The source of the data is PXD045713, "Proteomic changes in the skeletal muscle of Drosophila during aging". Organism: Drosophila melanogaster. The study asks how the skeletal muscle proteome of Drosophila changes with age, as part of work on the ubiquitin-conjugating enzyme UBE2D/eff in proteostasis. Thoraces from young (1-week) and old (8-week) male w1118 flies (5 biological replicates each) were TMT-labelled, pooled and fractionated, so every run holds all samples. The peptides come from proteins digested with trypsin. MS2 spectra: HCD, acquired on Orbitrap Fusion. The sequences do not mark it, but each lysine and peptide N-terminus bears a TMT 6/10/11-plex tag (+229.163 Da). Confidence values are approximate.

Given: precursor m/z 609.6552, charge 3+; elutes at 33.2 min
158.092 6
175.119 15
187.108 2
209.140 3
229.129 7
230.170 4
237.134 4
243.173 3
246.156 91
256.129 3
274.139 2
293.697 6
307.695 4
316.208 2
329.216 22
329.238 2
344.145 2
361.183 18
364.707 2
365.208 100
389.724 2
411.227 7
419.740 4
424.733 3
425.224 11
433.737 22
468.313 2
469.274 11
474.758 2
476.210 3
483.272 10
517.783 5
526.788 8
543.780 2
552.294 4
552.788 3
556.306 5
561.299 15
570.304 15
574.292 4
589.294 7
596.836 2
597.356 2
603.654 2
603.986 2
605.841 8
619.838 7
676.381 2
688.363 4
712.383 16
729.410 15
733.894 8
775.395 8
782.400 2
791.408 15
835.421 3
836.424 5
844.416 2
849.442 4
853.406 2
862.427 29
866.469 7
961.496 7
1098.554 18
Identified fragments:
  158.092 y_1-NH3
  175.119 y_1
  187.108 int. VS
  209.140 int. HV-CO
  229.129 y_2-NH3
  230.170 whole tag
  237.134 int. HV
  243.173 b_2++
  246.156 y_2
  256.129 int. VSS-H2O
  274.139 int. VSS
  307.695 b_3++
  329.238 b_1
  344.145 int. LDD
  361.183 y_3
  365.208 b_4++
  424.733 b_5-H2O++
  425.224 b_5-NH3++
  433.737 b_5++
  468.313 b_2-NH3
  474.758 b_6-NH3++
  476.210 y_4
  483.272 b_6++
  517.783 b_7-H2O++
  526.788 b_7++
  561.299 b_8-H2O++
  570.304 b_8++
  589.294 y_5
  597.356 b_3-NH3
  603.654 prec-H2O+++
  603.986 prec-NH3+++
  619.838 b_9++
  676.381 b_10++
  688.363 y_6
  712.383 b_4-NH3
  729.410 b_4
  733.894 b_11++
  775.395 y_7
  782.400 b_12-H2O++
  791.408 b_12++
  844.416 y_8-H2O
  849.442 b_5-NH3
  862.427 y_8
  866.469 b_5
  961.496 y_9
  1098.554 y_10
Best match: VREDHVSSVLDDAR (almost certain)
Modified residues: only the fixed ones
Molecular formula: C73[13C]4H128N23[15N]O27
Monoisotopic mass: 1825.9485 Da
Explained intensity: 85%
Bond coverage: 13 of 13
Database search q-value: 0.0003
Precursor neutral mass: 1825.944 Da
Order not shown by the fragments: none